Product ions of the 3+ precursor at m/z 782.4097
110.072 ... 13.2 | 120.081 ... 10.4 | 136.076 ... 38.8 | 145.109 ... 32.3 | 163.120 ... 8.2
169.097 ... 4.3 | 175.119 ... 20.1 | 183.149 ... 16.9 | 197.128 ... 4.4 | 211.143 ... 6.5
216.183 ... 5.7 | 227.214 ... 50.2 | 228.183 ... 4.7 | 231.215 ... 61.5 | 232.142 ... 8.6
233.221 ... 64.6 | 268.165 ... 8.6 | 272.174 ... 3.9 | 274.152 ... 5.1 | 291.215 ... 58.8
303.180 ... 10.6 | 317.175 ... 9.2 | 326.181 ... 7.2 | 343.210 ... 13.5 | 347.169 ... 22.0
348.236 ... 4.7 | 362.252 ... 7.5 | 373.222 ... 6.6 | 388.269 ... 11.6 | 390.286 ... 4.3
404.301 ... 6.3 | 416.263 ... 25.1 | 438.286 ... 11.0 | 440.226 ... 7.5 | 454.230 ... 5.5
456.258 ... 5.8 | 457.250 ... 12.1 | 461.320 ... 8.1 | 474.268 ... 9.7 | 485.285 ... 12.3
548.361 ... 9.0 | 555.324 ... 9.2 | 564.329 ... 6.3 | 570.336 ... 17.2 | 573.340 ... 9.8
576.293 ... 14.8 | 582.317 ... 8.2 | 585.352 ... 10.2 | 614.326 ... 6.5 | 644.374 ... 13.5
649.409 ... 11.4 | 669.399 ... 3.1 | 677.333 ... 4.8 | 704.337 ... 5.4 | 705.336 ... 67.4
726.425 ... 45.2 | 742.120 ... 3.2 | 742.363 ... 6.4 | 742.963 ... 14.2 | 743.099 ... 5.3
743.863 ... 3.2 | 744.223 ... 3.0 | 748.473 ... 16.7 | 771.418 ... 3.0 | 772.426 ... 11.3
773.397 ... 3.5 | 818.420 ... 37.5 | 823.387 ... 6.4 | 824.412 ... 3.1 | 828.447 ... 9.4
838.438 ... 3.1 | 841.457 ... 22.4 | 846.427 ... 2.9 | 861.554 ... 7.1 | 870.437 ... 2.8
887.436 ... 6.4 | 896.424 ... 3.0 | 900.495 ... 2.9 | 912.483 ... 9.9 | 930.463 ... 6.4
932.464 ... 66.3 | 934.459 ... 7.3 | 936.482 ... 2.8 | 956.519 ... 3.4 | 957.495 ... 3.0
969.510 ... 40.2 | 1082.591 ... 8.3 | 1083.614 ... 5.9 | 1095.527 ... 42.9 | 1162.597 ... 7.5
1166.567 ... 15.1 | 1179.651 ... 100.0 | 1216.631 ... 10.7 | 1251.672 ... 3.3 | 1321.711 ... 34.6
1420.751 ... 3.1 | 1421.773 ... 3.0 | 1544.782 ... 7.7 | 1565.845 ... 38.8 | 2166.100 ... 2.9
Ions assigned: imm Y = 136.076 | cleaved tag = 145.109 | int. AP = 169.097 | y1 = 175.119 | int. PL-CO = 183.149 | int. PL = 211.143 | b1 = 232.142 | int. PLG = 268.165 | b2 = 303.180 | y3-NH3 = 326.181 | y3 = 343.210 | a3 = 388.269 | b3 = 416.263 | y4-NH3 = 440.226 | int. PLGAD = 454.230 | y4 = 457.250 | y5 = 570.336 | b4 = 576.293 | y6 = 669.399 | b5 = 705.336 | y7 = 726.425 | b6 = 818.420 | y8 = 841.457 | y9 = 912.483 | b7 = 932.464 | y10 = 969.510 | y11 = 1082.591 | b8 = 1095.527 | b9 = 1166.567 | y12 = 1179.651
First choice: [+144.1021]-SALC[+57.0215]ELNYAPLGADGVINPAR - 99%
Modifications: an iTRAQ 4-plex tag on the N-terminus and carbamidomethylation on C4
Formula: C99[13C]3H165N28[15N]O32S
Monoisotopic mass: 2344.1967 Da
Matched intensity: 49%
Bond coverage: 19 of 20
Observed mass: 2344.207 Da
Peptide ends: one end was not made by the enzyme

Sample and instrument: The biological source of the sample is Neisseria gonorrhoeae. Sample details: material: cells; medium: GC agar; time: 20 h growth; extract: whole-cell lysate, tryptic peptides; itraq channels: reference strain ATCC 49226 (114) and three cephalosporin-resistant clinical isolates (115, 116, 117). Peptides were generated by digestion with trypsin. MS/MS acquired on Q Exactive.